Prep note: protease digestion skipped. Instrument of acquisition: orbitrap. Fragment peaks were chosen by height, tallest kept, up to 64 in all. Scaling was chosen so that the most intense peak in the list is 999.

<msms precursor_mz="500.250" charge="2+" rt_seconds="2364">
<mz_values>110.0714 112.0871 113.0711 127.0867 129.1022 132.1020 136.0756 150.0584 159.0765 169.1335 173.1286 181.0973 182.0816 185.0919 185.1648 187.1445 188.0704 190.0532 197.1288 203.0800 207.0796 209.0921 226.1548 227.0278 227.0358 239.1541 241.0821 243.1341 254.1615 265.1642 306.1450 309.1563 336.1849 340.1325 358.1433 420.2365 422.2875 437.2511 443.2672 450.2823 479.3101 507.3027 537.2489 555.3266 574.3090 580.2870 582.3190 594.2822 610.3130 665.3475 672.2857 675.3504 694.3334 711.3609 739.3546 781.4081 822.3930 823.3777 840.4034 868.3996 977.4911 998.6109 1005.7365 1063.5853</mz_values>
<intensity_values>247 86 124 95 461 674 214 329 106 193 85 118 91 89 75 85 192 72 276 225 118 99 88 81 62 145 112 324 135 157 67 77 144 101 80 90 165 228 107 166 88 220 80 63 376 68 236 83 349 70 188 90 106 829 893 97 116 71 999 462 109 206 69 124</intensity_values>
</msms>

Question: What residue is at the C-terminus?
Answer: Leucine or isoleucine (L/I).

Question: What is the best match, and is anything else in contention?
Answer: RPPVGCEEL
Conf.: secure

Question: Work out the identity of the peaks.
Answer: 840.4034: a8; 739.3546: b7; 711.3609: a7; 132.1020: y1; 868.3996: b8; 610.3130: b6; 243.1341: y2-H2O; 582.3190: a6; 507.3027: b5; 450.2823: b4; 422.2875: a4; 254.1615: b2; 479.3101: a5; 112.0871: Imm-R-NH3

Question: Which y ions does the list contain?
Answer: y1.

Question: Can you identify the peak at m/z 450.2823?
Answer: The signal at m/z 450.2823 corresponds to b4, namely the first 4 residues (RPPV), charge 1+.